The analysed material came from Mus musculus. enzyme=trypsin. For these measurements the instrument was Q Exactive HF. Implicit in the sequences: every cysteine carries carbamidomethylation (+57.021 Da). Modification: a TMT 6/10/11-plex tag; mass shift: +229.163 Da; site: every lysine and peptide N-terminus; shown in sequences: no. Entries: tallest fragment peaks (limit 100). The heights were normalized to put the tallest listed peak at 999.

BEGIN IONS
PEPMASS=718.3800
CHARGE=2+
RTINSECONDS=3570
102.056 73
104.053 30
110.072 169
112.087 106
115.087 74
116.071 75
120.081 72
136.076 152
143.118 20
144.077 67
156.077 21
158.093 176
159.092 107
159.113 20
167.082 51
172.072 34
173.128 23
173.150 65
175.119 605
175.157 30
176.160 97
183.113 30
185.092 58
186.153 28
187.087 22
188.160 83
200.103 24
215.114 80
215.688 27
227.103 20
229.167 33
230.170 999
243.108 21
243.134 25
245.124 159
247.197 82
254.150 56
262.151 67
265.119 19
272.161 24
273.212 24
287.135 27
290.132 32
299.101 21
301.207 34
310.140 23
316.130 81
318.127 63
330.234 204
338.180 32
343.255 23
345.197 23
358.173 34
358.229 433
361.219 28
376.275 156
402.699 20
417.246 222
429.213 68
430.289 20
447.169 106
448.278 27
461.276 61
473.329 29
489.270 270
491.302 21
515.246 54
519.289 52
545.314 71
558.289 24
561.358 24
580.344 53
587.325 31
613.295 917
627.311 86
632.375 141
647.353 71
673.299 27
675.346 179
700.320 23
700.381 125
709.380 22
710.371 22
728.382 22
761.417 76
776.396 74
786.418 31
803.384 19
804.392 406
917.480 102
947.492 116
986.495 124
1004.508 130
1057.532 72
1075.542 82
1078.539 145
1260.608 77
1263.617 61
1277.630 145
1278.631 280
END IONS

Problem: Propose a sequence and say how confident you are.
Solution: QMWELSAVSR (prob. 90%)

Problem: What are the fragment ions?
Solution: 230.17 is whole tag, 175.12 is y1, 358.23 is b1, 804.39 is b4, 489.27 is b2, 330.23 is a1, 675.35 is b3, 158.09 is y1-NH3, 245.12 is y2-NH3, 1078.54 is y9, 632.38 is y6, 1004.51 is b6, 986.50 is b6-H2O, 947.49 is y8, 159.09 is immonium W, 112.09 is immonium R-NH3, 447.17 is internal MWE, 917.48 is b5, 1075.54 is b7, 761.42 is y7, 776.40 is a4, 102.06 is immonium E, 1057.53 is b7-H2O, 647.35 is a3, 429.21 is internal WEL, 262.15 is y2, 461.28 is a2, 254.15 is internal LSA-H2O, 519.29 is y5, 104.05 is immonium M, 361.22 is y3, 272.16 is internal LSA, 709.38 is prec-H2O++

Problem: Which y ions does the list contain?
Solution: y1, y2, y3, y5, y6, y7, y8 and y9.

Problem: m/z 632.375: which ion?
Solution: For m/z 632.375, the assignment is y6: the last 6 residues (LSAVSR), charge 1+.